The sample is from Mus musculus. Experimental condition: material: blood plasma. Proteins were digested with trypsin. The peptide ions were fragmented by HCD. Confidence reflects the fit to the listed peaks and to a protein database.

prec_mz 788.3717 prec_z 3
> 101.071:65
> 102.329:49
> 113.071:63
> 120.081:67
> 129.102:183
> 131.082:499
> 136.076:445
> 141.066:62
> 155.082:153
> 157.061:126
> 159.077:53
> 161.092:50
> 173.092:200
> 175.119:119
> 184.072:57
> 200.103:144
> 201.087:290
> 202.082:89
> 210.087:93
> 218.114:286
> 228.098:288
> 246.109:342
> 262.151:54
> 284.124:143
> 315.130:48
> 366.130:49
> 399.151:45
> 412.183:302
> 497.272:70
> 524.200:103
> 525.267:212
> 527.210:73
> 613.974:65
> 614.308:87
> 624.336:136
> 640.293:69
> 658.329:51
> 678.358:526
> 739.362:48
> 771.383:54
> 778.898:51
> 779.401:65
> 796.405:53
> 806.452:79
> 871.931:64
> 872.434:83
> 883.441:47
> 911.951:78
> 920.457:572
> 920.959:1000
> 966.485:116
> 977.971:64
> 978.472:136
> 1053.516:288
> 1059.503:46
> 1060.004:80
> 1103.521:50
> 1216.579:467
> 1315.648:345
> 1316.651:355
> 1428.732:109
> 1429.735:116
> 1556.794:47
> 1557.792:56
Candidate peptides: {"[+57.0215]-TSYDPGEQIVYSC[+57.0215]KPGYVSR": "probable, 85%"}
Mods: carbamidomethylation on the N-terminus and carbamidomethylation on C13
Molecular formula: C103H155N27O35S
Calculated mass: 2362.0900 Da
Bonds covered: 15 of 19
Order not shown by the fragments: G6-E7, P15-V18
Labelled peaks: 920.959 y16++ M+1, 920.457 y16++, 678.358 y6, 131.082 a1, 1216.579 y10, 136.076 Imm-Y, 1316.651 y11 M+1, 1315.648 y11, 246.109 b2, 412.183 int(PGEQ), 228.098 b2-H2O, 1053.516 y9, 218.114 a2, 525.267 int(PGEQI), 155.082 int(PG), 284.124 int(PGE), 978.472 y17++ M+1, 624.336 int(PGEQIV), 175.119 y1, 966.485 y8, 1429.735 y12 M+1, 1428.732 y12, 524.200 b4, 872.434 y15++ M+1, 1060.004 y18++ M+1, 806.452 y7, 911.951 y16-NH3++, 779.401 y13++ M+1, 101.071 Imm-Q, 977.971 y17++, 871.931 y15++, 1557.792 y13 M+1, 262.151 y2, 159.077 b1, 778.898 y13++, 658.329 y11++, 366.130 int(SYD), 315.130 int(GEQ), 1556.794 y13, 1059.503 y18++, 399.151 int(DPGE)